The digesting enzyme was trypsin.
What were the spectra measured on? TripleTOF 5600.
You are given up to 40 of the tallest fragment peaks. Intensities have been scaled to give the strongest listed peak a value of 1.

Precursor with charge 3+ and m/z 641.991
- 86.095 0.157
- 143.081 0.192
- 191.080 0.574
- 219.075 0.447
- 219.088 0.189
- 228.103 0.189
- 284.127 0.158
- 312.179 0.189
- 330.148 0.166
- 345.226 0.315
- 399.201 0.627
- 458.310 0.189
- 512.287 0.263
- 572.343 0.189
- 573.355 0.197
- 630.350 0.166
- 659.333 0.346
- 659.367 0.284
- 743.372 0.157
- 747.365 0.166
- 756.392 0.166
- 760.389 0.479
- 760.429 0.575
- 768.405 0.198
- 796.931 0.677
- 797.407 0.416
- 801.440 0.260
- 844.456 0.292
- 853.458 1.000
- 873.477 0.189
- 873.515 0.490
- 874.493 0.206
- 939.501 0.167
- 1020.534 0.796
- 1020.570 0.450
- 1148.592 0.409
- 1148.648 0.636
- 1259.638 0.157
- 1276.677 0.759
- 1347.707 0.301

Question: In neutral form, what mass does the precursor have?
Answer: A neutral mass of 1922.951 Da follows from (m/z − 1.00728) × 3.

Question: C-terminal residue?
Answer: Arginine, symbol R.

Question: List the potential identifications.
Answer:
* SMIGSTAQQFLTFLSHR (99%)

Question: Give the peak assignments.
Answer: y2 at 312.179, y4 at 512.287, y5 at 659.367, y8 at 1020.570, y10 at 1276.677, y11 at 1347.707, y13 2+ at 768.405, y15 2+ at 853.458, y6-NH3 at 743.372, y10-NH3 at 1259.638, y15-H2O 2+ at 844.456, imm L/I at 86.095

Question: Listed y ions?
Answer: y2, y4, y5, y8, y10, y11, y13 and y15.

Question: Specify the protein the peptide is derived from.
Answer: Phosphatidylinositol 3,4,5-trisphosphate 5-phosphatase 2 (INPPL1, O15357), residues 843 to 859.

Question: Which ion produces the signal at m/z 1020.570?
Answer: At m/z 1020.570: y8, corresponding to the last 8 residues (FLTFLSHR), charge 1+.

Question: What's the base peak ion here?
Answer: Ion: y15 2+. m/z: 853.458. Corresponds to the last 15 residues (IGSTAQQFLTFLSHR), charge 2+.